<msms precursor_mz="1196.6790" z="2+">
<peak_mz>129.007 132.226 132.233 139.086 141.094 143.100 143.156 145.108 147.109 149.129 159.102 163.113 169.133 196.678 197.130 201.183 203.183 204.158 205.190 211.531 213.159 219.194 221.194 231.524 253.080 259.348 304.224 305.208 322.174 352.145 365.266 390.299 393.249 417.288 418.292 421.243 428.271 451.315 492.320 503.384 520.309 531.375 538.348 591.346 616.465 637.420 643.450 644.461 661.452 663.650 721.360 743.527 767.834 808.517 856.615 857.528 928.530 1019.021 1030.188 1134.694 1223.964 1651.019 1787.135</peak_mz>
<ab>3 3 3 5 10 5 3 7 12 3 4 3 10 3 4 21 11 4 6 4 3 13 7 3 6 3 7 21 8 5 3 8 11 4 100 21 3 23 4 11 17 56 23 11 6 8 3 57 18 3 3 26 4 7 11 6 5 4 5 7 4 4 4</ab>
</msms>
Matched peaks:
y1 451.315
y2 538.348
y3 637.420
y6 928.530
b1 418.292
b2 531.375
b3 644.461
b4 743.527
b5 856.615
a1 390.299
a2 503.384
a3 616.465
int. LV 213.159
intact tag 305.208
Proposed sequence: [iTRAQ8plex]-LILVLSESGM[Oxidation]TAGYVSK[iTRAQ8plex]
Probability: 99%
Other possibilities: none found
Mods: an iTRAQ 8-plex tag on the N-terminus, oxidation on M10 and an iTRAQ 8-plex tag on K17
Elemental formula: C93[13C]14H182N24[15N]2O32S
Calculated monoisotopic mass: 2391.3545 Da
Error: -4.6 ppm
Share of listed intensity explained: 53%
Cleavages seen: 9 of 16
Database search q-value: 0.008
Source protein: Pyruvate kinase (PK3, Q2TSW8)
Residues: 413-429
Measured neutral mass: 2391.343 Da

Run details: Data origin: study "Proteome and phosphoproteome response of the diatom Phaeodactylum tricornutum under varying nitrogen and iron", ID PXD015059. The sample derives from Phaeodactylum tricornutum. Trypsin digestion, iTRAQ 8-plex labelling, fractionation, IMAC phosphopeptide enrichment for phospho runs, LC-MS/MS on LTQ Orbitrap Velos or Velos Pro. Sample details: material: cells. Proteins were digested with trypsin. The experiment used LTQ Orbitrap Velos as its mass spectrometer.